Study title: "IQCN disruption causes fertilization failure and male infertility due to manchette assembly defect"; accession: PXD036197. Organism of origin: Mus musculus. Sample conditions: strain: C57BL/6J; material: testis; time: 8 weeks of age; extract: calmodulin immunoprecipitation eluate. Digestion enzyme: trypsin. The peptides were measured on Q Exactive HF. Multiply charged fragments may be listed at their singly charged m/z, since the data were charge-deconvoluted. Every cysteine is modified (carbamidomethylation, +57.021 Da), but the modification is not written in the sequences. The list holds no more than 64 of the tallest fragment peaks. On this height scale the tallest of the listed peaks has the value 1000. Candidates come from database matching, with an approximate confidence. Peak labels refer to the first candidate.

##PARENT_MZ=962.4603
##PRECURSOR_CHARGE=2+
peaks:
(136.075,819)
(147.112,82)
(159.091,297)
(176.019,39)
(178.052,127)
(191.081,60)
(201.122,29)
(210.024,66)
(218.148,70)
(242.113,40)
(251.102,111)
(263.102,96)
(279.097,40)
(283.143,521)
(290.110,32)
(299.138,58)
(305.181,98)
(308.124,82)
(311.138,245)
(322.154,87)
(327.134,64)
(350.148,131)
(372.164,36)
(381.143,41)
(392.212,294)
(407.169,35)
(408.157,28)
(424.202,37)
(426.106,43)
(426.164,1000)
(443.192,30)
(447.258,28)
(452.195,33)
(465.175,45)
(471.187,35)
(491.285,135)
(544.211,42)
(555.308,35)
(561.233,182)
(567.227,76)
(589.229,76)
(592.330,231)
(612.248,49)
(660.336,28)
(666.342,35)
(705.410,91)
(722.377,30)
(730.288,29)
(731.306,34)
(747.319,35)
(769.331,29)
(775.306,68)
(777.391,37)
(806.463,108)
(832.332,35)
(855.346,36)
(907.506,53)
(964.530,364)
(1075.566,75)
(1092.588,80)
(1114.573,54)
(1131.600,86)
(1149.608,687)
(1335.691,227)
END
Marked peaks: 147.112 = y1 +K, 218.148 = y2 +A, 305.181 = y3 +S, 392.212 = y4 +S, 491.285 = y5 +V, 592.330 = y6 +T, 705.410 = y7 +I, 806.463 = y8 +T, 907.506 = y9 +T, 964.530 = y10 +G, 1092.588 = y11 +Q, 1149.608 = y12 +G, 1335.691 = y13 +W, 311.138 = b2 +YF, 426.164 = b3 +D, 589.229 = b4 +Y, 775.306 = b5 +W, 832.332 = b6 +G, 201.122 = y2-NH3, 1075.566 = y11-NH3, 1131.600 = y12-H2O, 408.157 = b3-H2O, 283.143 = a2, 561.233 = a4, 251.102 = int DY-CO, 263.102 = int FD, 279.097 = int DY, 322.154 = int YW-CO, 350.148 = int YW, 372.164 = int WGQ, 407.169 = int YWG, 465.175 = int DYW, 612.248 = int FDYW, 136.075 = immonium Y, 159.091 = immonium W
Match: YFDYWGQGTTITVSSAK
Posterior probability: 50%
Not ruled out: YFDYWGQGTTLTVSSAK (prob. 50%)